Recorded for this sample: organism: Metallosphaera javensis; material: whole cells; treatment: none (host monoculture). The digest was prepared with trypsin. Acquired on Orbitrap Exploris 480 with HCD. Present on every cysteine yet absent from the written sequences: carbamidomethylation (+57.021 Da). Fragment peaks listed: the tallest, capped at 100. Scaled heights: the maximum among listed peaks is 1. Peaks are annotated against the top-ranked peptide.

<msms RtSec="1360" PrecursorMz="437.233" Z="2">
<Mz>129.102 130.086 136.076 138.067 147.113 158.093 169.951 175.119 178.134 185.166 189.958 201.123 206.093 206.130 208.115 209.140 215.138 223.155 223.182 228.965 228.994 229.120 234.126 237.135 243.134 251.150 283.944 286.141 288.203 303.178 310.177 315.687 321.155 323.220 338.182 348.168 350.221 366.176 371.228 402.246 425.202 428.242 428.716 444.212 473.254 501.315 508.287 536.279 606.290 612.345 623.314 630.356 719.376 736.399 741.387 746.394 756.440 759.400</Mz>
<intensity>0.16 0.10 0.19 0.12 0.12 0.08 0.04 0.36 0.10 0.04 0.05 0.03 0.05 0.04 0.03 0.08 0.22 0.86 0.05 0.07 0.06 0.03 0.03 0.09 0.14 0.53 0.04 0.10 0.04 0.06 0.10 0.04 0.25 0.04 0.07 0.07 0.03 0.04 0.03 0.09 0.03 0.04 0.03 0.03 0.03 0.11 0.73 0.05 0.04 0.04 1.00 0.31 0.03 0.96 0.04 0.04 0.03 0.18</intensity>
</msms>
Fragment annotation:
- y5, 623.314
- y6, 736.399
- a2, 223.155
- y4, 508.287
- b2, 251.150
- y1, 175.119
- y2-NH3, 321.155
- Imm-Y, 136.076
- int LDG, 286.141
- y1-NH3, 158.093
- y2, 338.182
- b3-H2O, 348.168
- b5, 536.279
- y5-NH3, 606.290
- b3, 366.176
- y6-NH3, 719.376
- int LD, 229.120
- precursor-NH3^2+, 428.716
- int LD-CO, 201.123
Ranked matches:
1) HLDGIYR 99%
Mods: none | Molecular formula: C39H60N12O11 | Explained intensity: 65% | Bonds covered: 5 of 6 | Precursor neutral mass: 872.451 Da | Residues the ladder does not order: G4-I5